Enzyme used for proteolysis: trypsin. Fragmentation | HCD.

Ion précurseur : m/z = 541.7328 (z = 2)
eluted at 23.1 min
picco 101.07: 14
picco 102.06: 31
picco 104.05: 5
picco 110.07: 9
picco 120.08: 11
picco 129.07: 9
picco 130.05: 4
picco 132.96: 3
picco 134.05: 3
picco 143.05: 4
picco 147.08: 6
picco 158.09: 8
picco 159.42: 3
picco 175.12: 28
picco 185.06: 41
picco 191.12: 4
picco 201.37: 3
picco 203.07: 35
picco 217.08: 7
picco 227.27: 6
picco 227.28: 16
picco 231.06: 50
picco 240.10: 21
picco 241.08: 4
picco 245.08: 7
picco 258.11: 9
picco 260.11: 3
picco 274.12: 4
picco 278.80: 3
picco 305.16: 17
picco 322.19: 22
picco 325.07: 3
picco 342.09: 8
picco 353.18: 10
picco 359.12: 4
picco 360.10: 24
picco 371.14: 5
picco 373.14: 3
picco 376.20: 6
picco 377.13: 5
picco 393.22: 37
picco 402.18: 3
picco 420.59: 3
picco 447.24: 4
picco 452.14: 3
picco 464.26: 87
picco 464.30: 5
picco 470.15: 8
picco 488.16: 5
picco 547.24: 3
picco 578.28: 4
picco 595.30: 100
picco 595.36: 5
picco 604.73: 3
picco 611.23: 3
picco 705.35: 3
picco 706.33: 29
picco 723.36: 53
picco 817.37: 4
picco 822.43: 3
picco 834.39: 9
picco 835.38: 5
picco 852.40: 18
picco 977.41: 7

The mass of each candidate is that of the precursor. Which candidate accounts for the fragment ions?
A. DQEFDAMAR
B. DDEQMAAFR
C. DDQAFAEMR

DDEQMAAFR, candidate B. How many b and y ions match? 2 for A, 10 for B and 4 for C.

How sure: 99%
Peak assignments: 101.07 = imm Q, 102.06 = imm E, 104.05 = imm M, 120.08 = imm F, 158.09 = y1-NH3, 175.12 = y1, 203.07 = a2, 217.08 = int. DE-CO, 231.06 = b2, 240.10 = int. EQ-H2O, 245.08 = int. DE, 258.11 = int. EQ, 260.11 = int. QM, 274.12 = int. MAA, 305.16 = y2-NH3, 322.19 = y2, 342.09 = b3-H2O, 360.10 = b3, 373.14 = int. DEQ, 376.20 = y3-NH3, 393.22 = y3, 402.18 = int. QMAA, 447.24 = y4-NH3, 464.26 = y4, 470.15 = b4-H2O, 488.16 = b4, 578.28 = y5-NH3, 595.30 = y5, 706.33 = y6-NH3, 723.36 = y6, 834.39 = y7-H2O, 835.38 = y7-NH3, 852.40 = y7